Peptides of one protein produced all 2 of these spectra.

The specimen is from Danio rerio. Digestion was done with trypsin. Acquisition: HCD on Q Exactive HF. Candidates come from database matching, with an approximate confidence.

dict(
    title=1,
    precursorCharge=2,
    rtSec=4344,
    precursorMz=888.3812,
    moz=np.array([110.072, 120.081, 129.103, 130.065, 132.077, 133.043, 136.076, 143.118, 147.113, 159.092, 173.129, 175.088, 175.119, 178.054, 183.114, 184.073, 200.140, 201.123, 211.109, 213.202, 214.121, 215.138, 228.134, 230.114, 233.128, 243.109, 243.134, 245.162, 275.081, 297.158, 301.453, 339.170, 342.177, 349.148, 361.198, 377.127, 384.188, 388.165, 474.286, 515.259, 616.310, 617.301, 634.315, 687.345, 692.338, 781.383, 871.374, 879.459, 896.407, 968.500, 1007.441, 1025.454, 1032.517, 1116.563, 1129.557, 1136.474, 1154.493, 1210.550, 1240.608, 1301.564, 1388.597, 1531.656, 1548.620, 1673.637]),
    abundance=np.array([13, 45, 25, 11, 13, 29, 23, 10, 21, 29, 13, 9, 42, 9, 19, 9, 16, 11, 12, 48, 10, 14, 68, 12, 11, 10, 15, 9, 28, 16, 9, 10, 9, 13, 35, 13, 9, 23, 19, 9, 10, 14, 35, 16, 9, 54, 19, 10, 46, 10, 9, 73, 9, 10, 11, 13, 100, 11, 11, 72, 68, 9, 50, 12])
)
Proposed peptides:
#1 INC[Carbamidomethyl]SFEEDFC[Carbamidomethyl]LWR	0.99
Peak assignments: 120.081 = immonium F, 133.043 = immonium C(cam), 159.092 = immonium W, 175.119 = y1+, 200.140 = a2+, 211.109 = b2-NH3+, 228.134 = b2+, 275.081 = internal NC[Carbamidomethyl], 361.198 = y2+, 388.165 = b3+, 474.286 = y3+, 634.315 = y4+, 781.383 = y5+, 896.407 = y6+, 1007.441 = y7-H2O+, 1025.454 = y7+, 1136.474 = y8-H2O+, 1154.493 = y8+, 1301.564 = y9+, 1388.597 = y10+, 1548.620 = y11+

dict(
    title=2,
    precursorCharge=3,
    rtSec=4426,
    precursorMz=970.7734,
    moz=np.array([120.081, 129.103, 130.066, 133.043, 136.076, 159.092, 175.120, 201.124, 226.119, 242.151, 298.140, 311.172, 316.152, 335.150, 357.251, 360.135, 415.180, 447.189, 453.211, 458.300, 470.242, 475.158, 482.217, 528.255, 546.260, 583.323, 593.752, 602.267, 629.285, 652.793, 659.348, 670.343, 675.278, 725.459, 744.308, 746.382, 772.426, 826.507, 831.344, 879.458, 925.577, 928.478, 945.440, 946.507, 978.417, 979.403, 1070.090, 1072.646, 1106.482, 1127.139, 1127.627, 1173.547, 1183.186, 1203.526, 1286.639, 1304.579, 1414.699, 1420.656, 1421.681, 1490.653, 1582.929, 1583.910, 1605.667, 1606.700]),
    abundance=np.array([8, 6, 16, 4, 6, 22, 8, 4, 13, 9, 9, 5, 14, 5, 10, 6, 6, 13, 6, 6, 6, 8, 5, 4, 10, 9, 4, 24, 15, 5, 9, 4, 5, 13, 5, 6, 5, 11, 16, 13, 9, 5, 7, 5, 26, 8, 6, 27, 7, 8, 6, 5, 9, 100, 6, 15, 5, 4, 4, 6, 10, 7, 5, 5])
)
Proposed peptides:
#1 IQNNLYTVC[Carbamidomethyl]AQDWTPQFSDFFC[Carbamidomethyl]R	0.99
Peak assignments: 120.081 = immonium F, 133.043 = immonium C(cam), 136.076 = immonium Y, 159.092 = immonium W, 175.120 = y1+, 201.124 = internal TV, 226.119 = internal PQ, 242.151 = b2+, 335.150 = y2+, 360.135 = internal C[Carbamidomethyl]AQ, 453.211 = b4-NH3+, 470.242 = b4+, 475.158 = internal C[Carbamidomethyl]AQD, 482.217 = y3+, 583.323 = b5+, 593.752 = y9-NH3++, 602.267 = y9++, 629.285 = y4+, 652.793 = y10++, 744.308 = y5+, 746.382 = b6+, 831.344 = y6+, 928.478 = b8-H2O+, 946.507 = b8+, 978.417 = y7+, 1106.482 = y8+, 1203.526 = y9+, 1304.579 = y10+, 1420.656 = b12+, 1490.653 = y11+, 1605.667 = y12+
Apparently also in the isolation window: DSIMVLLDQQGKPVNSIFVTPAVTPIK [z=3] - 316.152 = b3+, 357.251 = y3+, 447.189 = b4+, 458.300 = y4+, 546.260 = b5+, 659.348 = b6+, 725.459 = y7+, 772.426 = b7+, 826.507 = y8+, 925.577 = y9+, 1072.646 = y10+, 1582.929 = y15+

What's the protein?
Enteropeptidase (tmprss15, A0AB32TAA8).

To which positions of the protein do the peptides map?
INCSFEEDFCLWR (335-347), IQNNLYTVCAQDWTPQFSDFFCR (683-705).

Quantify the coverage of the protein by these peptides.
Together they cover 36 out of 1025 residues (4%).